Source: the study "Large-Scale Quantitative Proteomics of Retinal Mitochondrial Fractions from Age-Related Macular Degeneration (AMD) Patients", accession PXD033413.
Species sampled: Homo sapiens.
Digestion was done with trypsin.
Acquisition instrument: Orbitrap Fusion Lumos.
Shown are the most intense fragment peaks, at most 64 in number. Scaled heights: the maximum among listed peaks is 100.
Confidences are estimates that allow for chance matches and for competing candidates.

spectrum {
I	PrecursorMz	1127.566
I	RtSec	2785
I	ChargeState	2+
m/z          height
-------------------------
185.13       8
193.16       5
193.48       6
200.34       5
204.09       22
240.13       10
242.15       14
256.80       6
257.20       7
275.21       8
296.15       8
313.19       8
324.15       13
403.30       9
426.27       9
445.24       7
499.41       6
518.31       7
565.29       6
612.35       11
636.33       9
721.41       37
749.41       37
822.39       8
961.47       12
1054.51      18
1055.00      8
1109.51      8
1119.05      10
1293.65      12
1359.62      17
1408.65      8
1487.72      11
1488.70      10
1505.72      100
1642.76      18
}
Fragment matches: {"y2": 275.21, "y3": 403.30, "y10": 1293.65, "y12": 1505.72, "b2": 185.13, "b4": 426.27, "b5": 612.35, "b6": 749.41, "b17^2": 1054.51, "y2-H2O": 257.20, "y12-H2O": 1487.72, "y12-NH3": 1488.70, "a6": 721.41, "p-NH3^2": 1119.05, "internal-LQ": 242.15, "internal-WH-CO": 296.15, "internal-ALQ": 313.19, "internal-WH": 324.15, "internal-LQWH": 565.29}
Candidate peptides:
* LALQWHPDNFQNEEEKKK | very strong, 99%
Molecular formula: C101H152N28O31
Explained intensity: 68%
Source protein: DnaJ homolog subfamily C member 3 (DNAJC3, Q13217)
Neutral mass: 2253.117 Da